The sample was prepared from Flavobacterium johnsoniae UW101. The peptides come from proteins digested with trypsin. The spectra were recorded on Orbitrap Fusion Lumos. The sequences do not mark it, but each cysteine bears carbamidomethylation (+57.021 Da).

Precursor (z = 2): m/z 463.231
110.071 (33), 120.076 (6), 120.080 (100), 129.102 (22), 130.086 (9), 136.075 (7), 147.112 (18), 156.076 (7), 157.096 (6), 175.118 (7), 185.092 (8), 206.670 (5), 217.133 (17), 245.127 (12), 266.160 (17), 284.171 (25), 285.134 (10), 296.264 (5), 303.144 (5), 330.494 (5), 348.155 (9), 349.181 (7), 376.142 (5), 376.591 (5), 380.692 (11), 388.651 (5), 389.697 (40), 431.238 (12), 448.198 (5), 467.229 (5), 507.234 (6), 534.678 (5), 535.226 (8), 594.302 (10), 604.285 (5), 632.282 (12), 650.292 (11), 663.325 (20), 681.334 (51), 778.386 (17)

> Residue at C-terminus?
Lysine, written K.

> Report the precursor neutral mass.
924.447 Da. Working: subtract the proton mass 1.00728 from the m/z, then multiply by 2.

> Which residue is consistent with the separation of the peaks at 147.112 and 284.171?
The gap is 137.059, which matches histidine (H), residue mass 137.059.

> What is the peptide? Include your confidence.
FPSYFHK (99%)

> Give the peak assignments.
imm H = 110.071 | imm F = 120.080 | y1-H2O = 129.102 | y1-NH3 = 130.086 | imm Y = 136.075 | y1 = 147.112 | int. PS-CO = 157.096 | int. PS = 185.092 | a2 = 217.133 | b2 = 245.127 | y2-H2O = 266.160 | y2 = 284.171 | int. FH = 285.134 | int. PSY = 348.155 | y6-H2O²⁺ = 380.692 | y6²⁺ = 389.697 | y3 = 431.238 | int. YFH = 448.198 | int. SYFH = 535.226 | y4 = 594.302 | int. PSYFH = 632.282 | y5-H2O = 663.325 | y5 = 681.334 | y6 = 778.386

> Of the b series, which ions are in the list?
b2.

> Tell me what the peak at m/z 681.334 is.
Peak m/z 681.334 -> y5: the last 5 residues (SYFHK), charge 1+.

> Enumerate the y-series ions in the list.
y1, y2, y3, y4, y5 and y6.

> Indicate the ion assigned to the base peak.
The ion imm F accounts for m/z 120.080: the immonium ion of phenylalanine.